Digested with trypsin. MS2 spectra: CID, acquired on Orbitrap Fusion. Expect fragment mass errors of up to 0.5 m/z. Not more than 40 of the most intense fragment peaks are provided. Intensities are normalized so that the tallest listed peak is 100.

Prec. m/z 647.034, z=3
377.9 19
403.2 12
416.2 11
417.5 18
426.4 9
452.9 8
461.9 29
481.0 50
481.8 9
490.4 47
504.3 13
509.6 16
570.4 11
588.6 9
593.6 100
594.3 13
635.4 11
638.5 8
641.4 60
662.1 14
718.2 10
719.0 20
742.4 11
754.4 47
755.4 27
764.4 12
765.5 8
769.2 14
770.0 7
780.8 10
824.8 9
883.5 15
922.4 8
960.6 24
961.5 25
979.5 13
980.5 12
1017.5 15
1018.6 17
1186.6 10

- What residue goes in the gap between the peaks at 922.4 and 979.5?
  It works out to 57.1, which fits glycine (G) (residue mass 57.0).

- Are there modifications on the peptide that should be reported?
  Yes, the peptide bears a TMT 6/10/11-plex tag on the N-terminus.

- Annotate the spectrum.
  y3 at 403.2; y4 at 504.3; y6 at 764.4; y8 at 960.6; y8^2 at 481.0; y9 at 1017.5; y9^2 at 509.6; y11^2 at 593.6; b2 at 416.2; b4 at 570.4; b6 at 754.4; b6^2 at 377.9; b8 at 922.4; b8^2 at 461.9; b9 at 979.5; b9^2 at 490.4; b11^2 at 588.6; b12^2 at 662.1; b14^2 at 769.2; b8-18^2 at 452.9; b9-18 at 961.5; parent-18^3 at 641.4; b6 iso1 at 755.4; y6 iso1 at 765.5

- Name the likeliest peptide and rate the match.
  [TMT6plex]-VSPGPSPAGPVFLTEVR
How sure: very high

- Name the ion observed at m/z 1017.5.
  It is y9 at m/z 1017.5: the last 9 residues (GPVFLTEVR), charge 1+.

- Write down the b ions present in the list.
  b2, b4, b6, b8, b9, b11, b12 and b14.